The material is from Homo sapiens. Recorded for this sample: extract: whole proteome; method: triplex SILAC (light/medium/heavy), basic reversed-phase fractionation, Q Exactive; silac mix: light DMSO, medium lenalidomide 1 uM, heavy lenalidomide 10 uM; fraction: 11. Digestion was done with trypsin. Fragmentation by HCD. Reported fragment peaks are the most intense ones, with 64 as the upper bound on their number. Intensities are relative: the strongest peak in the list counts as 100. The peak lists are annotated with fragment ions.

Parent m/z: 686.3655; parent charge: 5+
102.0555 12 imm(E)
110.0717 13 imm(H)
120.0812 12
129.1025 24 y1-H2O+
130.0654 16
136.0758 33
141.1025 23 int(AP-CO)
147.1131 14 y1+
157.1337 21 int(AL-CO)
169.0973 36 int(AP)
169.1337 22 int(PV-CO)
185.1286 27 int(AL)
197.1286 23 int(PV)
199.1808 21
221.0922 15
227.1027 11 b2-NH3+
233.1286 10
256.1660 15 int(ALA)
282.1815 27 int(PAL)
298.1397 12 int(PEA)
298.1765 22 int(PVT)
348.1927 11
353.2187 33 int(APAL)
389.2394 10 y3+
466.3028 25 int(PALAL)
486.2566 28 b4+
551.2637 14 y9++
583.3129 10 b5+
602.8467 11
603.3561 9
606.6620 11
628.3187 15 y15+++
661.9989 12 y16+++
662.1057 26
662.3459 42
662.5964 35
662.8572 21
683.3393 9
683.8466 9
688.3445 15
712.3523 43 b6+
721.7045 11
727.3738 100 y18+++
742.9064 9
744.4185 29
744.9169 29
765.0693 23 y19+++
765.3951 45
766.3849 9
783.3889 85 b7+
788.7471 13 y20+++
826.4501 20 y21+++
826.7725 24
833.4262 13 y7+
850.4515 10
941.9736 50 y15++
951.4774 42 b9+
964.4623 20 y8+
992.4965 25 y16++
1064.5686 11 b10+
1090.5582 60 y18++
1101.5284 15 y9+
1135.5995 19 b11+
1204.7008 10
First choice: DKLEPEAPALALPVTPQKEWLHMDTVELEK
ID confidence: 99%
Molecular formula: C155H247N37O48S
Monoisotopic mass: 3426.7745 Da
Precursor mass error: +4.8 ppm
Matched intensity: 67%
Bond coverage: 15 of 29